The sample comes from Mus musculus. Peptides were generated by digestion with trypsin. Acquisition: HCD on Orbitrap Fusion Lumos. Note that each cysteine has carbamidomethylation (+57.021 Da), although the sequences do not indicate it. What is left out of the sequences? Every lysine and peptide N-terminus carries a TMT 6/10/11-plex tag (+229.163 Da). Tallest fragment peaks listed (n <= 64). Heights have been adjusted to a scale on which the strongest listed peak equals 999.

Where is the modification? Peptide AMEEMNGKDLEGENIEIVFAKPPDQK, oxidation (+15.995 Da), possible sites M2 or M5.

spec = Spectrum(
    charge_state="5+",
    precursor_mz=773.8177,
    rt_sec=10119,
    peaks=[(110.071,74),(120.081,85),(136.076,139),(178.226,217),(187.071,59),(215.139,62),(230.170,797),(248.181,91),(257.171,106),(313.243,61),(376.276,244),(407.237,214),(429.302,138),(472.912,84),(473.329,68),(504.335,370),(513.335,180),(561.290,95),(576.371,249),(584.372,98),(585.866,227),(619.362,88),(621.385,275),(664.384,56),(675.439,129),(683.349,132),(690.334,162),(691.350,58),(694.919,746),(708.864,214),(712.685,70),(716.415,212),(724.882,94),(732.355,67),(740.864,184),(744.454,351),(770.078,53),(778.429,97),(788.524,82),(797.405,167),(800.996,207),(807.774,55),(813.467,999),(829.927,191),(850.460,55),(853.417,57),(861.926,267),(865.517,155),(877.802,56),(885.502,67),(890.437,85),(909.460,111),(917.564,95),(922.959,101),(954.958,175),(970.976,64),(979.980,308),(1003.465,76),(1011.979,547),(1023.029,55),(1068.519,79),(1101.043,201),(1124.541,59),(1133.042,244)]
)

On the basis of b3 at 561.290 and b4 at 690.334, the site that fits is M5, not M2. The modified residue is M5: AMEEM(ox)NGKDLEGENIEIVFAKPPDQK.

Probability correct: 99%
Marked peaks: {"immonium F": 120.081, "int EG": 187.071, "whole tag": 230.170, "y1": 376.276, "y5²⁺": 407.237, "int AK": 429.302, "y2": 504.335, "b3": 561.290, "int FAK": 576.371, "y6²⁺": 585.866, "y3": 619.362, "y7²⁺": 621.385, "int VFAK": 675.439, "b8²⁺": 683.349, "b4": 690.334, "y8²⁺": 694.919, "y4": 716.415, "b9-NH3²⁺": 732.355, "b9²⁺": 740.864, "y9²⁺": 744.454, "b10²⁺": 797.405, "y10²⁺": 800.996, "y5": 813.467, "b11-NH3²⁺": 853.417, "b11²⁺": 861.926, "y11²⁺": 865.517, "b12²⁺": 890.437, "b13²⁺": 954.958, "b14-NH3²⁺": 1003.465, "b14²⁺": 1011.979, "b15²⁺": 1068.519, "b16²⁺": 1133.042}